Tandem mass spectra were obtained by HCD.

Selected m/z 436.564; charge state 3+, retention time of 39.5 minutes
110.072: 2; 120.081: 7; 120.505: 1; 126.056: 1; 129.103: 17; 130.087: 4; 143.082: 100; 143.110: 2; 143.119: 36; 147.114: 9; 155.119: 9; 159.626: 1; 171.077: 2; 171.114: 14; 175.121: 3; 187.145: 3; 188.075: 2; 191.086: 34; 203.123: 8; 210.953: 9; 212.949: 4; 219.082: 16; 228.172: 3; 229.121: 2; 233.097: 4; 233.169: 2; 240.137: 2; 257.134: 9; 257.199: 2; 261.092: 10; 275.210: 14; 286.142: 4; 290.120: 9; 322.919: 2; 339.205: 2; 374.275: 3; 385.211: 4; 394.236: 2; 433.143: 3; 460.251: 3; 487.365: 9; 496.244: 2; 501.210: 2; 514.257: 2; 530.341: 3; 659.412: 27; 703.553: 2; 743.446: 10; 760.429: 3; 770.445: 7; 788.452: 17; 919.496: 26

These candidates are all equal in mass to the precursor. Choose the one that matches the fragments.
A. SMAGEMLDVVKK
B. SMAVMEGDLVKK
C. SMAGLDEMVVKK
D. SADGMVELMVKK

Choice B (SMAVMEGDLVKK).

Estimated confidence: 99%
What each peak is: 191.086 (a2+), 659.412 (y6+), 919.496 (y8+), 788.452 (y7+), 129.103 (y1-H2O+), 219.082 (b2+), 275.210 (y2+), 487.365 (y4+), 290.120 (b3+), 147.114 (y1+), 770.445 (y7-H2O+), 130.087 (y1-NH3+), 385.211 (internal GDLV), 286.142 (internal GDL), 433.143 (internal MEGD), 460.251 (y8++), 374.275 (y3+), 257.199 (y2-H2O+)